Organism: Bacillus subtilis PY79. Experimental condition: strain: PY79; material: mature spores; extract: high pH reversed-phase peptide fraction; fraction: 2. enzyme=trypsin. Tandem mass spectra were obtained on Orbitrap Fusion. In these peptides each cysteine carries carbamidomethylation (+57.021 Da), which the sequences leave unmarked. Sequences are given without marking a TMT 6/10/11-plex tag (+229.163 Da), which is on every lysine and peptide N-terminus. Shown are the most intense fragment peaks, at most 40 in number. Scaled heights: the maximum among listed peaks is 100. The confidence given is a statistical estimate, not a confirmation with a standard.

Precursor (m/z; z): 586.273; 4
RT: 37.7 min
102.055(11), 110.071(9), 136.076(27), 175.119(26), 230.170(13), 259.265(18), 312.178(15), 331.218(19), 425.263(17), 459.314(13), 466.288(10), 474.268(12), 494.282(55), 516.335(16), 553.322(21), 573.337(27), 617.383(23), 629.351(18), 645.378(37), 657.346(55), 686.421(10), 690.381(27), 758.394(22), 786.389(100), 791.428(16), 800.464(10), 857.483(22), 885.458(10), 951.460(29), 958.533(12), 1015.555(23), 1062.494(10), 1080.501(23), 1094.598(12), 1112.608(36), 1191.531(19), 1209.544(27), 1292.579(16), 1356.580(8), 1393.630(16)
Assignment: TYYEVTM(+15.99)EECTHQLHR (prob. 99%)
Modified residues: oxidation on M7
Chemical formula: C97[13C]4H153N26[15N]O33S2
Backbone bonds with an ion: 15 of 15
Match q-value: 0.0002
Protein: Laccase (cotA, P07788)
Taxon: Bacillus subtilis
Measured neutral mass: 2341.063 Da
Order not shown by the fragments: none
Peak assignments: 786.389 = b4, 494.282 = b2, 657.346 = b3, 951.460 = y7, 1209.544 = y9, 136.076 = Y immonium, 690.381 = y5, 175.119 = y1, 1080.501 = y8, 758.394 = a4, 553.322 = y4, 331.218 = b1, 1191.531 = y9-H2O, 629.351 = a3, 425.263 = y3, 791.428 = y6, 1292.579 = y10-CH4SO, 1393.630 = y11-CH4SO, 312.178 = y2, 230.170 = cleaved tag, 102.055 = E immonium, 885.458 = b5, 1062.494 = y8-H2O, 466.288 = a2, 110.071 = H immonium, 1356.580 = y10